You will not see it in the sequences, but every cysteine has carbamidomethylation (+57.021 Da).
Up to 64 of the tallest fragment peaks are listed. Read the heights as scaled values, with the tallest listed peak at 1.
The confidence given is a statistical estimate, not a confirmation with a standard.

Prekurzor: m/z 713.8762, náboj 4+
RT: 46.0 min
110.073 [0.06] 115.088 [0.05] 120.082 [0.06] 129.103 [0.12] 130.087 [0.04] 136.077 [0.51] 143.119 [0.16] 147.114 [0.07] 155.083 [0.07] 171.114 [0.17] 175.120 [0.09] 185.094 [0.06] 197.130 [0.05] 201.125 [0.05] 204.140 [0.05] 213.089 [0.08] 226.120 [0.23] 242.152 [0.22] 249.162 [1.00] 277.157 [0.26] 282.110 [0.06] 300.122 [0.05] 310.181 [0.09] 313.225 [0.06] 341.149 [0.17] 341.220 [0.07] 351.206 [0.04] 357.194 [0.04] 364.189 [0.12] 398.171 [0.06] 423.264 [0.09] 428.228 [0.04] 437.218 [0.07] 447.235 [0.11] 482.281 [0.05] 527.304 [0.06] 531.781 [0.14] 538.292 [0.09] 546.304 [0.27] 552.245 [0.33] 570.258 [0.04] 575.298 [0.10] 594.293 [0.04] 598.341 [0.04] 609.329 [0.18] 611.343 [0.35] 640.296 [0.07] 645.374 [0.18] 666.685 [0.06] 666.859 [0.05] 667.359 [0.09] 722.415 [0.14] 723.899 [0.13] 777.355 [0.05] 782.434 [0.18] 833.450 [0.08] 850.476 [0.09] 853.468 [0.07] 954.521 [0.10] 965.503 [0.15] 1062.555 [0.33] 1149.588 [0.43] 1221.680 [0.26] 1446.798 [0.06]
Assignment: AVAVWGIGTPGGPQDPQPGLTAHVVSAGGR [90%]
Modifications: none
Chemical formula: C126H198N38O38
Calculated monoisotopic mass: 2851.4729 Da
Matched intensity: 39%
Organism: Homo sapiens
Annotated peaks: 110.07 (imm(H)), 143.12 (a(2)), 171.11 (b(2)), 175.12 (y(1)), 242.15 (b(3)), 313.23 (a(4)), 341.15 (internal PQD), 341.22 (b(4)), 357.19 (internal AVW), 398.17 (internal GPQD), 437.22 (internal PGGPQ), 447.24 (y(5)), 527.30 (b(5)), 546.30 (y(6)), 552.25 (internal PGGPQD), 611.34 (y(13)²⁺), 645.37 (y(7)), 666.69 (y(21)³⁺), 666.86 (y(14)-NH3²⁺), 723.90 (y(15)²⁺), 782.43 (y(8)), 853.47 (y(9)), 954.52 (y(10)), 1221.68 (y(13)), 1446.80 (y(15))

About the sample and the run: The sample under study is from Homo sapiens. Protease for the digest: trypsin. Note that fragmentation was by HCD.